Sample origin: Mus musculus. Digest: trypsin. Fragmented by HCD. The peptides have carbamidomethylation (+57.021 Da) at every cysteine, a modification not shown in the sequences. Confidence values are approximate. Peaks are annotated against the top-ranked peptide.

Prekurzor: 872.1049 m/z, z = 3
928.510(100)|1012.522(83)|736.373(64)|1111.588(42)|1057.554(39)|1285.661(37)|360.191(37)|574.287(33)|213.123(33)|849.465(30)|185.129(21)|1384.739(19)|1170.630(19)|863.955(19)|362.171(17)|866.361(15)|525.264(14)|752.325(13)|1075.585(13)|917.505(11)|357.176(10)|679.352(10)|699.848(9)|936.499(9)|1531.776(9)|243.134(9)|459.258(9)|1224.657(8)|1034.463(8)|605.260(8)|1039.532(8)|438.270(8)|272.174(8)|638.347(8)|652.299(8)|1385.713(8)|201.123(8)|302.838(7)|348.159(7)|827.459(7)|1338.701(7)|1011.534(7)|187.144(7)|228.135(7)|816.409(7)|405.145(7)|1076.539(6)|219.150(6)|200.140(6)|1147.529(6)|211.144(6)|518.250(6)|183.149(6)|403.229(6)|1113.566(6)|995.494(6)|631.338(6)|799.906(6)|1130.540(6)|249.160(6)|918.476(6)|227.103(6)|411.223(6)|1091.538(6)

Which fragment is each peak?
679.352,y5
736.373,y6 +G
849.465,y7 +L
1012.522,y8 +Y
1111.588,y9 +V
1224.657,y10 +L
1338.701,y11 +N
201.123,b2 +SI
348.159,b3 +M(ox)
605.260,b5 +EQ
752.325,b6 +F
866.361,b7 +N
1034.463,b9 +PA
1147.529,b10 +L
995.494,y8-NH3
357.176,internal LEN
405.145,internal M(ox)EQ
411.223,internal PALE
525.264,internal PALEN
638.347,internal PALENL

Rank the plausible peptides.
SIM(ox)EQFNPALENLVYLGNNYLR
Confidence in the match: 0.99
Close rivals: -

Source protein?
BAR/IMD domain-containing adapter protein 2-like 2 (Baiap2l2, Q80Y61), residues 18 to 39.

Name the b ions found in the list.
b2, b3, b5, b6, b7, b9 and b10.